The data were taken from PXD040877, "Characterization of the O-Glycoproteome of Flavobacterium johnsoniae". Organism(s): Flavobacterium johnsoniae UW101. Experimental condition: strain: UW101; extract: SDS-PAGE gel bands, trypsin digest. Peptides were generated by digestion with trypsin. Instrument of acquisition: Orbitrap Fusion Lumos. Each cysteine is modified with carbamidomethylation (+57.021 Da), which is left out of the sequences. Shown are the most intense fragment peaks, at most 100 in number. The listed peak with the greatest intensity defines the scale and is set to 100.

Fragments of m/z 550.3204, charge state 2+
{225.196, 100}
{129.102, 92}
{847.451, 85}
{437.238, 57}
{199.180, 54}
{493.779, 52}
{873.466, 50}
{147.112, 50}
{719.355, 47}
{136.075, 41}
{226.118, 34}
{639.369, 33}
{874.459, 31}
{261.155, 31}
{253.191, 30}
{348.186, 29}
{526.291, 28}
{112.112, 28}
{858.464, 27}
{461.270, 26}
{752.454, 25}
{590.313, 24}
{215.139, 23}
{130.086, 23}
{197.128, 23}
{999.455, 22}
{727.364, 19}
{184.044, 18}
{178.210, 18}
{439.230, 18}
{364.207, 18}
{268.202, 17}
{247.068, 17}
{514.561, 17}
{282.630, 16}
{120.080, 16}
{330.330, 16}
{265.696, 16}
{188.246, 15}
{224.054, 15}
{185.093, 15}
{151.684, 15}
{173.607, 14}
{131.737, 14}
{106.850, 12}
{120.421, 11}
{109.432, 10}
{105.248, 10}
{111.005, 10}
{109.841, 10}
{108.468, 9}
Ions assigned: a1+ (112.112), y1-H2O+ (129.102), y1-NH3+ (130.086), y1+ (147.112), a2+ (225.196), b2+ (253.191), y2+ (261.155), y3+ (348.186), y4+ (461.270), y5+ (590.313), b5+ (639.369), y6+ (719.355), b6+ (752.454), y7+ (847.451)
Plausible peptides:
1. (+26)-LLKEELSNK (0.55)
Neutral mass: 1098.626 Da